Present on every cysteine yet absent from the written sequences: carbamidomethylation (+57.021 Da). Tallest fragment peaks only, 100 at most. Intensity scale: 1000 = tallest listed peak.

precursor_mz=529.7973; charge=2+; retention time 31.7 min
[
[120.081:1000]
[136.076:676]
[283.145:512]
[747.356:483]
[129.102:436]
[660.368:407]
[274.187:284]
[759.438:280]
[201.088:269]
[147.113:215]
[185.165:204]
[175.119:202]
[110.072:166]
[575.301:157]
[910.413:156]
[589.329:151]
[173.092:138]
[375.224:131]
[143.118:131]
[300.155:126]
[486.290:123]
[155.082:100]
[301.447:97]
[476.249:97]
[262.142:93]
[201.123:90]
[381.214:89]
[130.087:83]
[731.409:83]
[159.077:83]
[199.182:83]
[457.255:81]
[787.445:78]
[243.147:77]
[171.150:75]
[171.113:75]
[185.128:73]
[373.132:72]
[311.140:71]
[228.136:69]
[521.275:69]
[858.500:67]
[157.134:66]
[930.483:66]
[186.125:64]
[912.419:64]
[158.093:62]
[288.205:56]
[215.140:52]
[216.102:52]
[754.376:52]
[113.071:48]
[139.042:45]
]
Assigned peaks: 175.119 y1; 274.187 y2; 476.249 y4; 589.329 y5; 660.368 y6; 759.438 y7; 858.500 y8; 201.088 b2; 300.155 b3; 158.093 y1-17; 381.214 b4-18; 173.092 a2
Proposed sequence: EAVVAISDVR (very high)
Formula: C45H79N13O16
Mass error: +3.1 ppm
Explained intensity: 25%
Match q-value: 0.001
From protein: ADP-dependent glucokinase isoform X1 (adpgk, A0AC58IVE4)
Residues: 280-289
Organism: Danio rerio
Precursor neutral mass: 1057.580 Da
Residues whose order the peaks leave open: E1-A2, S7-D8

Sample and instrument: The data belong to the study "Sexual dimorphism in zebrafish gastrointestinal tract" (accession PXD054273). Sample origin: Danio rerio. Experimental condition: material: gastrointestinal tract. Proteins were digested with trypsin. Mass spectrometer Q Exactive HF, fragmentation HCD.